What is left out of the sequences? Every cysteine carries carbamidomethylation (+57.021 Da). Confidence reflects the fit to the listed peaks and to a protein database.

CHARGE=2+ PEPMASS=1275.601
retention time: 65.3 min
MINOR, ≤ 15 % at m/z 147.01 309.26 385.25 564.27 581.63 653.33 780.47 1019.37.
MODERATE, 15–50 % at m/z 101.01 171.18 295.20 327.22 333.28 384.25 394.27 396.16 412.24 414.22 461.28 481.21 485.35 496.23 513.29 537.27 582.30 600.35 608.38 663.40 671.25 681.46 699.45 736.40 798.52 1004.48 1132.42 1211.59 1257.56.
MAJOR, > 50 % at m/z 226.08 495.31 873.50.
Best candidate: TPQSVSVVTNEEM[Oxidation]QMHQFQSVK [0.95]
Modified residues: oxidation on M13; Molecular formula: C107H172N30O38S2; Matched intensity: 60%; Neutral mass: 2549.187 Da; Order not fixed by the main ion series: T1-Q3, T9-Q14, S20-V21
Fragment annotation: y1 147.01; y3 333.28; y4 461.28; y5 608.38; y6 736.40; y7 873.50; y8 1004.48; b3 327.22; b4 414.22; b5 513.29; b6 600.35; b7 699.45; b8 798.52; b3-H2O 309.26; b4-H2O 396.16; b5-H2O 495.31; b6-H2O 582.30; b7-H2O 681.46; b8-H2O 780.47; a2 171.18; a5 485.35

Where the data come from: The sample analysed here came from Salmonella phage SPN3US. Recorded for this sample: material: cells; medium: M9CA medium with glucose. Enzymatic digestion was performed using trypsin. Acquisition was done on Orbitrap Fusion Lumos. Fragment masses are of low resolution, good to about 0.5 m/z.